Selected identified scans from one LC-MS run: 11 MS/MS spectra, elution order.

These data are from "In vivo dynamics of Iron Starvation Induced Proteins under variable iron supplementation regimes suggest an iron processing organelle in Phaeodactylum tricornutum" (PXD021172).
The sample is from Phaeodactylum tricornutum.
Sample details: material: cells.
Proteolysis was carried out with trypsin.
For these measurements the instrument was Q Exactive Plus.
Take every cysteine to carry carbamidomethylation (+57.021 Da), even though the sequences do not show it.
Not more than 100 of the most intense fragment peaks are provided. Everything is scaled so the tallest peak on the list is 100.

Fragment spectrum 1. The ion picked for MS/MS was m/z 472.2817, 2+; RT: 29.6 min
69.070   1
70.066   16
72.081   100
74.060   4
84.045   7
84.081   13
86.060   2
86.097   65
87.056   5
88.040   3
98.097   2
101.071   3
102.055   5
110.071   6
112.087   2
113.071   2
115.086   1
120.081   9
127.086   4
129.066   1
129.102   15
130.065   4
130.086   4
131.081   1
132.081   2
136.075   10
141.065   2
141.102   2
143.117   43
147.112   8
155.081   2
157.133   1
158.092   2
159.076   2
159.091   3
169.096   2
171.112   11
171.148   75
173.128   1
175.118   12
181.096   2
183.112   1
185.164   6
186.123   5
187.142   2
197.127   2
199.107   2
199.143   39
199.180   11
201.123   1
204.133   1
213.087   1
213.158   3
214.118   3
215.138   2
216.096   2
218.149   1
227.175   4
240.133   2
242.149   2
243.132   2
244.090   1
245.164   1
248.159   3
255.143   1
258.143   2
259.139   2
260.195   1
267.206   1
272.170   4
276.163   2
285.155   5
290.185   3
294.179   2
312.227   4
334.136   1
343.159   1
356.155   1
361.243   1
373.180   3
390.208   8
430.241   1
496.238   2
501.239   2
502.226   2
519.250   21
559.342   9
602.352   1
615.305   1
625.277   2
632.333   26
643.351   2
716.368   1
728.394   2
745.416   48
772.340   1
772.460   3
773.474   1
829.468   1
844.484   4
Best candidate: VVLLENTR (confident)
Formula: C41H74N12O13
Protein match: Phosphoglycerate kinase (PGK2, Q9LLY5)
Location: 162-169
Identified fragments: 72.08 is imm. V | 74.06 is imm. T | 84.05 is imm. E-H2O | 86.10 is imm. L/I | 87.06 is imm. N | 102.06 is imm. E | 112.09 is imm. R-NH3 | 158.09 is y(1)-NH3 | 171.15 is a(2) | 175.12 is y(1) | 185.16 is int. VL-CO | 199.14 is b(2) | 199.18 is int. LL-CO | 213.16 is int. VL | 215.14 is int. LE-CO | 216.10 is int. NT | 227.18 is int. LL | 243.13 is int. LE | 244.09 is int. EN | 259.14 is y(2)-NH3 | 276.16 is y(2) | 312.23 is b(3) | 373.18 is y(3)-NH3 | 390.21 is y(3) | 501.24 is y(4)-H2O | 502.23 is y(4)-NH3 | 519.25 is y(4) | 615.31 is y(5)-NH3 | 632.33 is y(5) | 728.39 is y(6)-NH3 | 745.42 is y(6) | 844.48 is y(7)

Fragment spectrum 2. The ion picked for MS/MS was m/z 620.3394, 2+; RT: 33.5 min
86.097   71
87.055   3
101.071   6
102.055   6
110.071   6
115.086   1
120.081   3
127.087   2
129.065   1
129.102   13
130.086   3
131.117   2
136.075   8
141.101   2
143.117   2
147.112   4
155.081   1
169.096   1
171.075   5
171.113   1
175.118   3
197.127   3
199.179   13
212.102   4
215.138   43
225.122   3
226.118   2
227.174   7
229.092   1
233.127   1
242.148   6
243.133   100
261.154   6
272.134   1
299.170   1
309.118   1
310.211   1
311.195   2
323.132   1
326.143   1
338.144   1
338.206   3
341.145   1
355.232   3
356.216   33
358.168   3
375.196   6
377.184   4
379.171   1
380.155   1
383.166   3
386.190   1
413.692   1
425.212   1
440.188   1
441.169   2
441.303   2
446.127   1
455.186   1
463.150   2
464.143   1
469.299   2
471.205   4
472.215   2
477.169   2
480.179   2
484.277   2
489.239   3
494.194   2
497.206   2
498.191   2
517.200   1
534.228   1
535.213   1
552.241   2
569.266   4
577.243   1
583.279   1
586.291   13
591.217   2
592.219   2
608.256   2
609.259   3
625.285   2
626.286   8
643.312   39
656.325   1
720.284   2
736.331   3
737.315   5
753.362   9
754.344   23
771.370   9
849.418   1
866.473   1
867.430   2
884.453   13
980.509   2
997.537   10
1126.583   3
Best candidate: IELLQGPNNNK (confident)
Formula: C53H90N16O18
Identified fragments: 86.10 is imm. L/I | 87.06 is imm. N | 101.07 is imm. Q | 102.06 is imm. E | 127.09 is int. GP-CO | 129.10 is y(1)-H2O | 130.09 is y(1)-NH3 | 147.11 is y(1) | 155.08 is int. GP | 199.18 is int. LL-CO | 212.10 is int. PN | 215.14 is a(2) | 225.12 is b(2)-H2O | 227.17 is int. LL | 229.09 is int. NN | 242.15 is int. LQ | 243.13 is b(2) | 261.15 is y(2) | 299.17 is int. LQG | 326.14 is int. PNN | 338.21 is b(3)-H2O | 355.23 is int. LLQ | 356.22 is b(3) | 358.17 is y(3)-NH3 | 375.20 is y(3) | 383.17 is int. GPNN | 386.19 is y(7)(2+) | 440.19 is int. PNNN | 441.30 is a(4) | 469.30 is b(4) | 472.22 is y(4)-NH3 | 484.28 is int. ELLQ | 489.24 is y(4) | 569.27 is y(5)-NH3 | 586.29 is y(5) | 626.29 is y(6)-NH3 | 643.31 is y(6) | 754.34 is y(7)-NH3 | 771.37 is y(7) | 867.43 is y(8)-NH3 | 884.45 is y(8) | 980.51 is y(9)-NH3 | 997.54 is y(9) | 1126.58 is y(10)

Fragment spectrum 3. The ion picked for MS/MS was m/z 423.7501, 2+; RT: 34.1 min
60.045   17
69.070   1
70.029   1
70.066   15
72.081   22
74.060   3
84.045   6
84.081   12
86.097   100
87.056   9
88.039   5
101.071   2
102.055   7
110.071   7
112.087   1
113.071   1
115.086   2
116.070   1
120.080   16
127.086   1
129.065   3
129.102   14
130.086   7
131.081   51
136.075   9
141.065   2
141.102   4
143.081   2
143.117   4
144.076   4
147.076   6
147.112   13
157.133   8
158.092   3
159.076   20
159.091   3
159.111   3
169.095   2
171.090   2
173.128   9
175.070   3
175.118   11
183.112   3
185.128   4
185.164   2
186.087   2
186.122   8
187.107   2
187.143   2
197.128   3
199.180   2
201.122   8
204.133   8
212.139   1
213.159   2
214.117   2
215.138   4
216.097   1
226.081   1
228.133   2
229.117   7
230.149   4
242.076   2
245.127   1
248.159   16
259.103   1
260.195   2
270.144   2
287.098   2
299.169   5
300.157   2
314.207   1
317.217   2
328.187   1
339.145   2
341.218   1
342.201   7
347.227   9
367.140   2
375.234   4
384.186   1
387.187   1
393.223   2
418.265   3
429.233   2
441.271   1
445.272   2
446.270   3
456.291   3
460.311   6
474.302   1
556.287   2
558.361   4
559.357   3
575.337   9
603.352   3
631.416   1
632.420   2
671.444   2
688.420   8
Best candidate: SALDIVTK (confident)
Formula: C37H67N9O13
Protein match: Phytanoyl-CoA dioxygenase (PTTT1_LOCUS26214, A0A8J9X7G7)
Location: 378-385
Identified fragments: 60.05 is a(1) | 72.08 is imm. V | 74.06 is imm. T | 84.08 is imm. K-NH3 | 86.10 is imm. L/I | 88.04 is imm. D | 129.10 is y(1)-H2O | 130.09 is y(1)-NH3 | 131.08 is a(2) | 141.07 is b(2)-H2O | 147.11 is y(1) | 157.13 is int. AL-CO | 159.08 is b(2) | 173.13 is int. VT-CO | 183.11 is int. VT-H2O | 185.13 is int. AL | 185.16 is int. IV-CO | 201.12 is int. VT | 213.16 is int. IV | 229.12 is int. LD | 230.15 is y(2)-H2O | 248.16 is y(2) | 300.16 is int. ALD | 314.21 is int. IVT | 328.19 is int. DIV | 342.20 is int. LDI | 347.23 is y(3) | 387.19 is b(4) | 429.23 is int. DIVT | 441.27 is int. LDIV | 460.31 is y(4) | 575.34 is y(5) | 688.42 is y(6)

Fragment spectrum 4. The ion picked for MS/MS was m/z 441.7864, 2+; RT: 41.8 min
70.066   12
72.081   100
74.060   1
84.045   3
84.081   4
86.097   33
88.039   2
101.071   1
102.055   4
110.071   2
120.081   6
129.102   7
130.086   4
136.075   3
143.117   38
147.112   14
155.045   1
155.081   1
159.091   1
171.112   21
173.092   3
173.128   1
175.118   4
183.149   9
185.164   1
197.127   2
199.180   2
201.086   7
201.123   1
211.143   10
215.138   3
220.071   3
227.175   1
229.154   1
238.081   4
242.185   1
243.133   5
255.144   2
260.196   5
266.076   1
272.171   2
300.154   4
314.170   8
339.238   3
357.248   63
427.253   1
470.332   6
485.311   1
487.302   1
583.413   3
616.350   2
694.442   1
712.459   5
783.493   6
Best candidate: VAEIIPLK (confident)
Formula: C42H75N9O11
Protein match: 3-oxoacyl-[acyl-carrier-protein] reductase (FABG, B7G1R8)
Location: 207-214
Identified fragments: 70.07 is imm. P | 72.08 is imm. V | 84.05 is imm. E-H2O | 84.08 is imm. K-NH3 | 86.10 is imm. L/I | 102.06 is imm. E | 129.10 is y(1)-H2O | 130.09 is y(1)-NH3 | 143.12 is a(2) | 147.11 is y(1) | 171.11 is b(2) | 173.09 is int. AE-CO | 183.15 is int. IP-CO | 199.18 is int. II-CO | 201.09 is int. AE | 211.14 is int. IP | 215.14 is int. EI-CO | 227.18 is int. II | 242.19 is y(2)-H2O | 243.13 is int. EI | 260.20 is y(2) | 300.15 is b(3) | 314.17 is int. AEI | 339.24 is y(3)-H2O | 357.25 is y(3) | 427.25 is int. AEII | 470.33 is y(4) | 583.41 is y(5) | 694.44 is y(6)-H2O | 712.46 is y(6) | 783.49 is y(7)

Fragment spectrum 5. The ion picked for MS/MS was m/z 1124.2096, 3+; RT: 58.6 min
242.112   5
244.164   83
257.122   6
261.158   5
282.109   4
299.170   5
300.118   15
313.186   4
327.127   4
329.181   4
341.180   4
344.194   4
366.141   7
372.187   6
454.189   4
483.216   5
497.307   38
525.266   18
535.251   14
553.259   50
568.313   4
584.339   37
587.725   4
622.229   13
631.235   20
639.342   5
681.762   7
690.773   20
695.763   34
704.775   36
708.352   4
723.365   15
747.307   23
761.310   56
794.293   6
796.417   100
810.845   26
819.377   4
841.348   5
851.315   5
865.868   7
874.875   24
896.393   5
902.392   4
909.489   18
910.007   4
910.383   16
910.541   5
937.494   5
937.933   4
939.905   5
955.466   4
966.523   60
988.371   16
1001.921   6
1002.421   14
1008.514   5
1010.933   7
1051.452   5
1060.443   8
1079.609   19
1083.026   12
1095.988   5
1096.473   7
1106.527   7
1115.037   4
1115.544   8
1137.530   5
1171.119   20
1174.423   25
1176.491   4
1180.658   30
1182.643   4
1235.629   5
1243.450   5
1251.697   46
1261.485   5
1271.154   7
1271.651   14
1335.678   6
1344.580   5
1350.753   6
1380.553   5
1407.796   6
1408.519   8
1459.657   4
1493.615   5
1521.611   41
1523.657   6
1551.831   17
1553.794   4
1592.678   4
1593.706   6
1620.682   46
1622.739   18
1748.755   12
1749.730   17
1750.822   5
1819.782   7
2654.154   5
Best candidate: FEGCYHGHADSFLVQAGSGVATLGLPDSPGVPK (confident)
Formula: C150H224N40O47S
Protein match: glutamate-1-semialdehyde 2,1-aminomutase (PTTT1_LOCUS9835, A0A8J9S1V9)
Location: 125-157
Identified fragments: 242.11 is int. SPG | 244.16 is y(2) | 257.12 is int. QAG | 261.16 is int. FL | 282.11 is int. PDS-H2O | 299.17 is int. VQA | 300.12 is int. PDS | 329.18 is int. GVAT | 341.18 is y(7)-H2O(2+) | 454.19 is int. PDSPG | 497.31 is y(5) | 553.26 is int. PDSPGV | 584.34 is y(6) | 587.73 is b(10)(2+) | 622.23 is b(11)-H2O(2+) | 631.24 is b(11)(2+) | 695.76 is b(12)-H2O(2+) | 704.78 is b(12)(2+) | 761.31 is b(13)(2+) | 794.29 is b(6) | 796.42 is y(8) | 810.85 is b(14)(2+) | 851.32 is b(7) | 865.87 is b(15)-H2O(2+) | 874.88 is b(15)(2+) | 909.49 is y(9) | 910.38 is b(16)(2+) | 966.52 is y(10) | 988.37 is b(8) | 1001.92 is b(19)-H2O(2+) | 1002.42 is b(19)-NH3(2+) | 1010.93 is b(19)(2+) | 1051.45 is b(20)-H2O(2+) | 1079.61 is y(11) | 1095.99 is b(21)(2+) | 1174.42 is b(10) | 1180.66 is y(12) | 1243.45 is b(11)-H2O | 1251.70 is y(13) | 1261.49 is b(11) | 1350.75 is y(14) | 1407.80 is y(15) | 1408.52 is b(12) | 1493.62 is a(13) | 1521.61 is b(13) | 1551.83 is y(17) | 1620.68 is b(14) | 1748.76 is b(15) | 1819.78 is b(16)

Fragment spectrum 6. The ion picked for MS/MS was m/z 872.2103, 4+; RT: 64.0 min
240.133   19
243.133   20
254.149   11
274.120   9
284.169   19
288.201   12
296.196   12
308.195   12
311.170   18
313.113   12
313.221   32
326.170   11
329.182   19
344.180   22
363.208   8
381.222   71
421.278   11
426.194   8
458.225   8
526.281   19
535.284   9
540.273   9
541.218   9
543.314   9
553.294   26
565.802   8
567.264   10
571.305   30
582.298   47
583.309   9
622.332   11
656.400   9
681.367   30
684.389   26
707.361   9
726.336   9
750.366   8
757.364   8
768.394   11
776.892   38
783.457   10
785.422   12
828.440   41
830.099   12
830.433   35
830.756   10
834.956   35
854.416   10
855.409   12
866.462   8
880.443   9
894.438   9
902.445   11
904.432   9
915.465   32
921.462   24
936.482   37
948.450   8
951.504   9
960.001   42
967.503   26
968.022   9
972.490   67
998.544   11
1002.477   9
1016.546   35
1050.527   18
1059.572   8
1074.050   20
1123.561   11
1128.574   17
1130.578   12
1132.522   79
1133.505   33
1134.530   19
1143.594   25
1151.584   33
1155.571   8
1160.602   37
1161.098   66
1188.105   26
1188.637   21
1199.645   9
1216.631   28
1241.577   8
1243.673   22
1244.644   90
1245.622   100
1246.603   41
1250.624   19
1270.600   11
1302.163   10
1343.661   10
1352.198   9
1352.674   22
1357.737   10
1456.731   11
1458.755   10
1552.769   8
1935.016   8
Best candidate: LGGLTELVTNPAGTENRPLPPILCGSFVSNPHK (probable)
Formula: C154H249N43O47S
Protein match: Peptidase M20 dimerisation domain-containing protein (PHATRDRAFT_18404, B7FTE4)
Location: 58-90
Identified fragments: 243.13 is int. EL | 274.12 is int. LC | 284.17 is y(2) | 308.20 is int. PLP | 326.17 is int. LTE-H2O | 329.18 is int. GGLT | 344.18 is int. LTE | 381.22 is y(3) | 421.28 is int. LPPI | 543.31 is a(6) | 553.29 is b(6)-H2O | 571.31 is b(6) | 582.30 is y(5) | 656.40 is a(7) | 681.37 is y(6) | 684.39 is b(7) | 768.39 is y(14)-NH3(2+) | 776.89 is y(14)(2+) | 783.46 is b(8) | 828.44 is y(7) | 830.10 is y(23)(3+) | 830.43 is y(23)(3+) M+1 | 915.47 is y(8) | 951.50 is y(17)-NH3(2+) | 960.00 is y(17)(2+) | 967.50 is b(19)(2+) | 972.49 is y(9) | 998.54 is b(10) | 1123.56 is y(20)-NH3(2+) | 1132.52 is y(10) | 1151.58 is y(21)-H2O(2+) | 1160.60 is y(21)(2+) | 1161.10 is y(21)(2+) M+1 | 1244.64 is y(23)(2+) | 1245.62 is y(11) | 1343.66 is y(25)-NH3(2+) | 1352.20 is y(25)(2+) | 1552.77 is y(14)

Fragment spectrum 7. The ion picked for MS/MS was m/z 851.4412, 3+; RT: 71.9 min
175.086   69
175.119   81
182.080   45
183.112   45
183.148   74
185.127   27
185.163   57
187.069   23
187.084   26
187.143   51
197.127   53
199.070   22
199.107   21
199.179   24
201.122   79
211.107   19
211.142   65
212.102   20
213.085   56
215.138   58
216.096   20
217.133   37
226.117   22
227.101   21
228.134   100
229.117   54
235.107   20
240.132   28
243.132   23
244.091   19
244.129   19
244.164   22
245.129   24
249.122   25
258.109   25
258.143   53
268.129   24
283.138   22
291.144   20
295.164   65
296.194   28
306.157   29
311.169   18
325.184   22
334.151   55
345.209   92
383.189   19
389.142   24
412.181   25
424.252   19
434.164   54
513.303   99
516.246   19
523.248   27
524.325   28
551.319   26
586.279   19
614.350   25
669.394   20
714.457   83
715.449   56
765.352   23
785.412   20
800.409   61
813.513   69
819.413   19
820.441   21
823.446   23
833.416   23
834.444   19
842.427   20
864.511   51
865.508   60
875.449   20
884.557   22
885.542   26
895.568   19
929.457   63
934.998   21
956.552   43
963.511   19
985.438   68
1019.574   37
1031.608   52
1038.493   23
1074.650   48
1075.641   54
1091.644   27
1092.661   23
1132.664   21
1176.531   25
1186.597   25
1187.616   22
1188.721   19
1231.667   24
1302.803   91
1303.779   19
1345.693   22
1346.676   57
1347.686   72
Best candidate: FWSTKDPGQEPFTFAVGLGQVIK (probable)
Formula: C121H178N28O33
Protein match: peptidylprolyl isomerase (PHATRDRAFT_51271, B7GDL9)
Location: 39-61
Identified fragments: 244.16 is y(4)(2+) | 306.16 is a(2) | 334.15 is b(2) | 383.19 is b(6)(2+) | 714.46 is y(7) | 765.35 is b(6) | 813.51 is y(8) | 884.56 is y(9) | 1031.61 is y(10) | 1132.66 is y(11) | 1176.53 is b(10)

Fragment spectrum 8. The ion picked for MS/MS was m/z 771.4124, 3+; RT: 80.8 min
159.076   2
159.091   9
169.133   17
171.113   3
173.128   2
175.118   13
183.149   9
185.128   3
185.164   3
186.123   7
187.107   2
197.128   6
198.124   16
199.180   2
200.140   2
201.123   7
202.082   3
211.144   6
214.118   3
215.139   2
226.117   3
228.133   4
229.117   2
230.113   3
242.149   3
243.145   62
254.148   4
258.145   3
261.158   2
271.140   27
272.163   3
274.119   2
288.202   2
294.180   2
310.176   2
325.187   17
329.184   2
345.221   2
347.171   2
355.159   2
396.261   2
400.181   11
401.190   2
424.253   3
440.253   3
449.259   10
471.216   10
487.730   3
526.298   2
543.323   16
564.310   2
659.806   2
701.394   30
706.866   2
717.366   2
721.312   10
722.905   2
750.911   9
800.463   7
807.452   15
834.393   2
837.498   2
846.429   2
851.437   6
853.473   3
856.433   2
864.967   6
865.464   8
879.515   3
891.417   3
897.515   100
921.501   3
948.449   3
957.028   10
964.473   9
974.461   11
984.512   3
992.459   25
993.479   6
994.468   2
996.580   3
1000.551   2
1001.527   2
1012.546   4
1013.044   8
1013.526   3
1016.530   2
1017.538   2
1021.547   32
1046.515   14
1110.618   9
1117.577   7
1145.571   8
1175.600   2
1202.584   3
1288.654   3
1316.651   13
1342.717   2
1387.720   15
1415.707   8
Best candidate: SLGARAVEIVDENAGSGALNLQK (probable)
Formula: C97H166N30O35
Identified fragments: 173.13 is a(2) | 201.12 is b(2) | 202.08 is int. GSG | 242.15 is int. LGA | 243.15 is b(5)(2+) | 258.15 is b(3) | 329.18 is b(4) | 440.25 is b(9)-H2O(2+) | 449.26 is b(9)(2+) | 879.52 is b(9)-H2O | 897.52 is b(9) | 996.58 is b(10) | 1316.65 is y(13) | 1415.71 is y(14)

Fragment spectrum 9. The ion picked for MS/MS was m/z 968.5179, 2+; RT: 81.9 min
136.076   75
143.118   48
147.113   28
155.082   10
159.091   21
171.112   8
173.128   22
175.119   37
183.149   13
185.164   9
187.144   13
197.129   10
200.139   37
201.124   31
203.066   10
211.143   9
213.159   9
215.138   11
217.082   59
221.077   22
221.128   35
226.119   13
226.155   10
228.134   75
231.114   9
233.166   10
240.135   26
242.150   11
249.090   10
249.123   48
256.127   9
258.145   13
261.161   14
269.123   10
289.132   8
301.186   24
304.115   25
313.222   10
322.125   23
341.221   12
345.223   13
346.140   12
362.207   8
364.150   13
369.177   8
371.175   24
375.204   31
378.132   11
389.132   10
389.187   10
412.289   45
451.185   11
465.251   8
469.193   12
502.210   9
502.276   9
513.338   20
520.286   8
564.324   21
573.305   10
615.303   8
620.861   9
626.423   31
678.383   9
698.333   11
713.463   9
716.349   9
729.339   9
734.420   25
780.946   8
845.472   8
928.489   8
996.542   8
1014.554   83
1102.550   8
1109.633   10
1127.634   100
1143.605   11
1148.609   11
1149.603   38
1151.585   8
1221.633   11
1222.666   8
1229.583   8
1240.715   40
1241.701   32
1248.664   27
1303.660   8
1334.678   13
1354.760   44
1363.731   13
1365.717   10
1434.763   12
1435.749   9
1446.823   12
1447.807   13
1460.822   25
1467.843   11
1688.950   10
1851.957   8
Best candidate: KAIVTLSEGDIINLFTDS (confident)
Formula: C86H142N20O30
Protein match: Large ribosomal subunit protein uL23c (rpl23, A0T0I0)
Location: 85-102
Identified fragments: 200.14 is b(2) | 203.07 is y(2)-H2O | 221.08 is y(2) | 304.12 is y(3)-H2O | 313.22 is b(3) | 322.13 is y(3) | 341.22 is int. IIN | 346.14 is int. FTD-H2O | 362.21 is int. LFT | 364.15 is int. FTD | 375.20 is int. NLF | 389.13 is int. SEGD | 412.29 is b(4) | 451.19 is y(4)-H2O | 469.19 is y(4) | 513.34 is b(5) | 564.32 is b(11)(2+) | 620.86 is b(12)(2+) | 626.42 is b(6) | 713.46 is b(7) | 734.42 is b(14)(2+) | 996.54 is b(10)-H2O | 1014.55 is b(10) | 1109.63 is b(11)-H2O | 1127.63 is b(11) | 1240.72 is b(12) | 1354.76 is b(13) | 1467.84 is b(14)

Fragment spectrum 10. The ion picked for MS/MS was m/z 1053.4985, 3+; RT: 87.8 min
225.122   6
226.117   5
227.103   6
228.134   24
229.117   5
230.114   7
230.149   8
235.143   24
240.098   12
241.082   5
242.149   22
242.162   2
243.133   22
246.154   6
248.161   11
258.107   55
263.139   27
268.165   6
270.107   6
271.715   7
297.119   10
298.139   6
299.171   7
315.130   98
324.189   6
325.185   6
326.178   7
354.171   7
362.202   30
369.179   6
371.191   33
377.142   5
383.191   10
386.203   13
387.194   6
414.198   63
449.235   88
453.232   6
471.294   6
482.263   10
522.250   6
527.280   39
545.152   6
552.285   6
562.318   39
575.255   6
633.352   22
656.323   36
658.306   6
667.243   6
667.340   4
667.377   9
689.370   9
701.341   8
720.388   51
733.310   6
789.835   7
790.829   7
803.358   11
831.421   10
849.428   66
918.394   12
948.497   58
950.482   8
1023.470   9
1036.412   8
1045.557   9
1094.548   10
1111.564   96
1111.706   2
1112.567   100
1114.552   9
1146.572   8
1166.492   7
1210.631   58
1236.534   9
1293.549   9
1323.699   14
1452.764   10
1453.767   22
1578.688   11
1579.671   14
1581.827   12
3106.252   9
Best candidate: DAQVLEM[Oxidation]DGNFDNIQELVYVESALSNTK (confident)
Formula: C135H212N34O51S
Protein match: Phosphoribulokinase (Prk, B5Y5F0)
Location: 312-339
Identified fragments: 225.12 is y(4)(2+) | 228.13 is int. QV | 229.12 is int. VE | 230.11 is int. QE-CO | 230.15 is y(2)-H2O | 235.14 is int. VY-CO | 240.10 is int. QE-H2O | 242.15 is int. IQ | 243.13 is int. LE | 248.16 is y(2) | 258.11 is int. QE | 263.14 is int. VY | 297.12 is b(3)-H2O | 299.17 is int. AQV | 315.13 is b(3) | 362.20 is y(3) | 371.19 is int. IQE | 386.20 is a(4) | 414.20 is b(4) | 449.24 is y(4) | 527.28 is b(5) | 562.32 is y(5) | 633.35 is y(6) | 656.32 is b(6) | 720.39 is y(7) | 803.36 is b(7) | 831.42 is y(8)-H2O | 849.43 is y(8) | 918.39 is b(8) | 948.50 is y(9) | 1094.55 is y(10)-NH3 | 1111.56 is y(10) | 1112.57 is y(10) M+1 | 1210.63 is y(11) | 1236.53 is b(11) | 1323.70 is y(12) | 1452.76 is y(13) | 1578.69 is b(14)

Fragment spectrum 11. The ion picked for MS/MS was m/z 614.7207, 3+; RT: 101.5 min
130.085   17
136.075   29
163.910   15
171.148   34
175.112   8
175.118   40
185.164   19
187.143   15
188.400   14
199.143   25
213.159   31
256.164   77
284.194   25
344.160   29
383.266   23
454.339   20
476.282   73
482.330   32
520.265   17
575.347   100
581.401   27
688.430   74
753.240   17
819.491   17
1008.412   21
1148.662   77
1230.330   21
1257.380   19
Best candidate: VVGLLVLPYTVLVTLSR (confident)
Formula: C88H152N20O22
Protein match: ACB domain-containing protein (PTTT1_LOCUS22895, A0A8J9S949)
Location: 250-266
Identified fragments: 136.08 is imm. Y | 171.15 is a(2) | 175.12 is y(1) | 185.16 is int. LV-CO | 199.14 is b(2) | 213.16 is int. LV | 256.16 is b(3) | 284.19 is int. GLL | 383.27 is int. VGLL | 454.34 is a(5) | 476.28 is y(4) | 482.33 is b(5) | 575.35 is y(5) | 581.40 is b(6) | 688.43 is y(6) | 1148.66 is y(10)